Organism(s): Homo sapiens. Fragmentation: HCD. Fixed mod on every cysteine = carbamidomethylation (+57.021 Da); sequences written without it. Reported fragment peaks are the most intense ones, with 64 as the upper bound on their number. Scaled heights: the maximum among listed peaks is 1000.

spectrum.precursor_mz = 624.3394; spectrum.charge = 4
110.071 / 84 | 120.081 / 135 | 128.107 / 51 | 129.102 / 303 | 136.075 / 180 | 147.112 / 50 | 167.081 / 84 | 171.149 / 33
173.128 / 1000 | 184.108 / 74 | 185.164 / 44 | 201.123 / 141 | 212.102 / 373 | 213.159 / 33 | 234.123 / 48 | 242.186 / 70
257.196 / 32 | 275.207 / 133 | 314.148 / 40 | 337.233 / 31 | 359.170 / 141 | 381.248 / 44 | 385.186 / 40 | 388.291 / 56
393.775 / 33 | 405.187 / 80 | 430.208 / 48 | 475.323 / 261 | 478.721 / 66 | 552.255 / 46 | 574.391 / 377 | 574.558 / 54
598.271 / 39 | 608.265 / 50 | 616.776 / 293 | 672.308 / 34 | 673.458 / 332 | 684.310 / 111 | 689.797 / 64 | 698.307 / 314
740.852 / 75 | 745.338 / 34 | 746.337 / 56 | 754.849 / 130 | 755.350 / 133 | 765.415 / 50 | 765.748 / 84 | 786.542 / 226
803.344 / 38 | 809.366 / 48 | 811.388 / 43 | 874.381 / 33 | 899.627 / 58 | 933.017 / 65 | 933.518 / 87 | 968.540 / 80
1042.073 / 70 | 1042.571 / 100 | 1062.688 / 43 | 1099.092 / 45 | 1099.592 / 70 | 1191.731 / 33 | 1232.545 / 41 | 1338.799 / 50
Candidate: SLPNFAGGQHFFEYLLVVSLKK
Reliability: 99%
Formula: C120H180N28O30 | Mass error: -5.4 ppm | Intensity explained: 70% | From protein: DENN domain-containing protein 2D (DENND2D, Q9H6A0) | Organism: Homo sapiens | Residues whose order the peaks leave open: S1-L2, G7-F11
Ions assigned: Imm-H = 110.071 | Imm-F = 120.081 | y1-H2O = 129.102 | Imm-Y = 136.075 | y1 = 147.112 | a2 = 173.128 | int PN-CO = 184.108 | int LV-CO = 185.164 | b2 = 201.123 | int PN = 212.102 | int LV = 213.159 | int LK = 242.186 | y2-H2O = 257.196 | y2 = 275.207 | y6^2 = 337.233 | int PNF = 359.170 | y3 = 388.291 | y7^2 = 393.775 | int PNFA = 430.208 | y4 = 475.323 | y5 = 574.391 | y6 = 673.458 | y20^3 = 765.415 | y20^3 iso1 = 765.748 | y7 = 786.542 | y8 = 899.627 | y16^2 = 933.017 | y16^2 iso1 = 933.518 | y17^2 = 968.540 | y18^2 = 1042.073 | y18^2 iso1 = 1042.571 | y9 = 1062.688 | y19^2 = 1099.092 | y19^2 iso1 = 1099.592 | y10 = 1191.731 | y11 = 1338.799